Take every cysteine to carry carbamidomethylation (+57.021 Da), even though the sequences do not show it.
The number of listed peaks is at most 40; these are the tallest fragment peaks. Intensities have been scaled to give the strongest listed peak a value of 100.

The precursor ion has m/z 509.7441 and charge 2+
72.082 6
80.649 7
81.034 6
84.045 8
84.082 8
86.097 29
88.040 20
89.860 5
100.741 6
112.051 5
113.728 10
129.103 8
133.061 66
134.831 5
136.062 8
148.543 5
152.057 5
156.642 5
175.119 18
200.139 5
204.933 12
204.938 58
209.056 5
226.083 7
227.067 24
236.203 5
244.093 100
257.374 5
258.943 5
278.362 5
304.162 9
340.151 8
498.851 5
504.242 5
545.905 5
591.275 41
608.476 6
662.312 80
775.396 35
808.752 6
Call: DQLASAEER
P(correct): 0.99
Monoisotopic mass: 1017.4727 Da | Cleavages seen: 6 of 8 | Order not shown by the fragments: D1-Q2, A6-E7
Fragment matches:
Imm-E-H2O	84.045
Imm-L/I	86.097
a1	88.040
y1	175.119
b2-H2O	226.083
b2-NH3	227.067
b2	244.093
y2	304.162
b3-NH3	340.151
y4	504.242
y5	591.275
y6	662.312
y7	775.396

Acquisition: Cleavage enzyme: trypsin. Instrument used: Q Exactive.